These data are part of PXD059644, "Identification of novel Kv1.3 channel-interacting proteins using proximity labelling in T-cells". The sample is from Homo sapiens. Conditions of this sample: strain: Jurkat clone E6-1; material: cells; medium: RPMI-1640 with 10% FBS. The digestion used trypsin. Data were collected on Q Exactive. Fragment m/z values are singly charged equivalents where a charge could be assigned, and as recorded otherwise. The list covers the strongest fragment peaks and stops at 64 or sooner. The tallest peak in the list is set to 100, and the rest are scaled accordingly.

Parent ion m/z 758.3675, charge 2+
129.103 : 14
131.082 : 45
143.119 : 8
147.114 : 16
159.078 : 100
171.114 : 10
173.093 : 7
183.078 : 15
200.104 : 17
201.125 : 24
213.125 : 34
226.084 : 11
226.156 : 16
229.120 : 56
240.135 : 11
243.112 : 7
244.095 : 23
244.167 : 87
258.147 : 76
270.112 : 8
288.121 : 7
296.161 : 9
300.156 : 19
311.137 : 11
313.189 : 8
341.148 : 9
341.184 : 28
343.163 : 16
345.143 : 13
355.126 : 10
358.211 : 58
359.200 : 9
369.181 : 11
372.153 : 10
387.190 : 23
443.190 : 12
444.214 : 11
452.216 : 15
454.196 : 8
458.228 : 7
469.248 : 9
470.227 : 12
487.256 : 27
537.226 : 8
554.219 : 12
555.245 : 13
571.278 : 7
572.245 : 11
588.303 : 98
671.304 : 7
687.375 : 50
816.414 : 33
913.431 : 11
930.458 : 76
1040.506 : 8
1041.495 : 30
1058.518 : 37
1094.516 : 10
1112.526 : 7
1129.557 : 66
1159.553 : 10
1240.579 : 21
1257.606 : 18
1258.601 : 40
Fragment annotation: 147.114: y1 +K; 244.167: y2 +P; 358.211: y3 +N; 487.256: y4 +E; 588.303: y5 +T; 687.375: y6 +V; 816.414: y7 +E; 930.458: y8 +N; 1058.518: y9 +Q; 1129.557: y10 +A; 1258.601: y11 +E; 159.078: b2 +SA; 258.147: b3 +V; 387.190: b4 +E; 458.228: b5 +A; 129.103: y1-18; 226.156: y2-18; 341.184: y3-17; 469.248: y4-18; 470.227: y4-17; 571.278: y5-17; 913.431: y8-17; 1040.506: y9-18; 1041.495: y9-17; 1112.526: y10-17; 1240.579: y11-18; 240.135: b3-18; 369.181: b4-18; 131.082: a2; 143.119: internal AV-28; 171.114: internal AV; 200.104: internal AQ; 201.125: internal VT; 226.084: internal NE-18; 229.120: internal VE; 243.112: internal QN; 244.095: internal NE; 300.156: internal AVE; 341.148: internal ENP; 343.163: internal NEV; 345.143: internal TEN; 372.153: internal QNE; 443.190: internal EAQN; 444.214: internal NEVT
Best hit: SAVEAQNEVTENPK [0.99]
Precursor error: -0.5 ppm; Bonds covered: 12 of 13; Protein match: Leucine-rich repeat flightless-interacting protein 1 (LRRFIP1, Q32MZ4); Location: 618-631; Observed mass: 1514.720 Da